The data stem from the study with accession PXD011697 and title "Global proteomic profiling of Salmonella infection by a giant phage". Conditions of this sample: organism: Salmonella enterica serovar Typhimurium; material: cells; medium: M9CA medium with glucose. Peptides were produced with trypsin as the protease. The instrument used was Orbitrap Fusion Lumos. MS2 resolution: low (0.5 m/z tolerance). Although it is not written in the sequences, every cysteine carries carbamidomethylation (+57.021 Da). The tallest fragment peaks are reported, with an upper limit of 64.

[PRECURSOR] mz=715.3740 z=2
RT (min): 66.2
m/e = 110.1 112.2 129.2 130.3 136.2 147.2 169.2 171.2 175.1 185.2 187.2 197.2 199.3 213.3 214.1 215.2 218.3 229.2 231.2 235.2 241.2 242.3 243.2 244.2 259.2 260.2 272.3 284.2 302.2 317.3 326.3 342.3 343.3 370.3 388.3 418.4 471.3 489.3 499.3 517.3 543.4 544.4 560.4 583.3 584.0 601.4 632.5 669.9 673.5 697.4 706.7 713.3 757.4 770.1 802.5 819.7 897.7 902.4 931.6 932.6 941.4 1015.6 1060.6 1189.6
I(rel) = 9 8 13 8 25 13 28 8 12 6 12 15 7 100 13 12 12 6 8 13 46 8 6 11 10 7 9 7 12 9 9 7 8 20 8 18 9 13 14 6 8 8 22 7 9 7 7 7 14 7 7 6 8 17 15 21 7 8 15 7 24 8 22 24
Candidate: (+26.02)-TLEEEEIAATVAK
Match probability: 85%
PTMs: an acetaldehyde adduct on the N-terminus
Theoretical neutral mass: 1428.7348 Da
Bond coverage: 11 of 12
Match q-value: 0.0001
Neutral mass: 1428.733 Da
Order not shown by the fragments: T1-L2
Peak annotations: 129.2 -> y(1)-H2O; 147.2 -> y(1); 213.3 -> a(2); 218.3 -> y(2); 241.2 -> b(2); 317.3 -> y(3); 342.3 -> a(3); 370.3 -> b(3); 418.4 -> y(4); 471.3 -> a(4); 489.3 -> y(5); 499.3 -> b(4); 543.4 -> y(6)-NH3; 560.4 -> y(6); 673.5 -> y(7); 757.4 -> b(6); 802.5 -> y(8); 931.6 -> y(9); 932.6 -> y(9) isotope; 941.4 -> b(8); 1060.6 -> y(10); 1189.6 -> y(11)